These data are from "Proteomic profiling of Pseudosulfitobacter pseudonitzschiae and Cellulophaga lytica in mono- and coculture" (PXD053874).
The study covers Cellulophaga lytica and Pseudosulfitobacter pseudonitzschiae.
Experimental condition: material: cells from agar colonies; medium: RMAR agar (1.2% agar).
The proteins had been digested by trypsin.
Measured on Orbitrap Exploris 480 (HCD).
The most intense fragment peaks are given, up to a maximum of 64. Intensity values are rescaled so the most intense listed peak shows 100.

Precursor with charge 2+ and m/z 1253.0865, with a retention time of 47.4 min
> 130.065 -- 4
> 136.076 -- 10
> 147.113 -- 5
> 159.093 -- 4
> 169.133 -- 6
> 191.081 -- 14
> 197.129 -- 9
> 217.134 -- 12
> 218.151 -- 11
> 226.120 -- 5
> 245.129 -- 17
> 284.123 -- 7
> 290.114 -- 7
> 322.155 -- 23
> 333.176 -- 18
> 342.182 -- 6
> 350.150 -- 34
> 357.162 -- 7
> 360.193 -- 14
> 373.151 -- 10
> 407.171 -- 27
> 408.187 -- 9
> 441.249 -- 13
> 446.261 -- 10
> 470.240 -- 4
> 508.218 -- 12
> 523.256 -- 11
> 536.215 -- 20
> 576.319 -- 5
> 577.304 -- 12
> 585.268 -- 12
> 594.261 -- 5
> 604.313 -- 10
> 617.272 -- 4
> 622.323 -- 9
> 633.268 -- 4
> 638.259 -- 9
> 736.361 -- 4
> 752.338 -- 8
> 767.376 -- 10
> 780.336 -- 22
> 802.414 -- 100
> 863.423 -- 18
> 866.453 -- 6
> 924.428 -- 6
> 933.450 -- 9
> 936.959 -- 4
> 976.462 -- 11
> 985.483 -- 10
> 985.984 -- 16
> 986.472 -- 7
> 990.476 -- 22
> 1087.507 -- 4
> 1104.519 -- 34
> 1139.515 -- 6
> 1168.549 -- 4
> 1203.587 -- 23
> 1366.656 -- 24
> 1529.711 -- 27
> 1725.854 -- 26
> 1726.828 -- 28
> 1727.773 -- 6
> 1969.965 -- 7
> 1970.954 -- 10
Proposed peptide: YWGEPFPVYYVNGMPQMIDAK (prob. 0.99)
Molecular formula: C119H165N25O31S2
Cleavages seen: 17 of 20
Protein match: Leucine--tRNA ligase (leuS, F0RDI9)
Organism: Cellulophaga lytica
Observed mass: 2504.158 Da
Identified fragments: 802.414: y7, 350.150: b2, 1104.519: y10, 407.171: b3, 1529.711: y13, 1725.854: y15, 1366.656: y12, 1203.587: y11, 322.155: a2, 990.476: y9, 780.336: b6, 536.215: b4, 333.176: y3, 863.423: y15++, 245.129: int. PF, 985.984: y17++ iso1, 360.193: int. PVY, 441.249: int. PFPV, 508.218: a4, 577.304: y5, 585.268: int. PQMID, 217.134: int. PF-CO, 976.462: b8, 218.151: y2, 523.256: int. PVYY, 1970.954: y17 iso1, 767.376: int. PFPVYY, 446.261: y4, 985.483: y17++, 604.313: int. PFPVY, 373.151: int. WGE, 136.076: imm Y, 622.323: int. PVYYV, 197.129: int. PV, 933.450: y8, 752.338: a6, 1969.965: y17, 284.123: int. GEP, 357.162: int. MPQ, 169.133: int. PV-CO, 1139.515: b9, 342.182: int. PFP, 147.113: y1, 226.120: int. PQ, 633.268: b5, 936.959: y16++, 159.093: imm W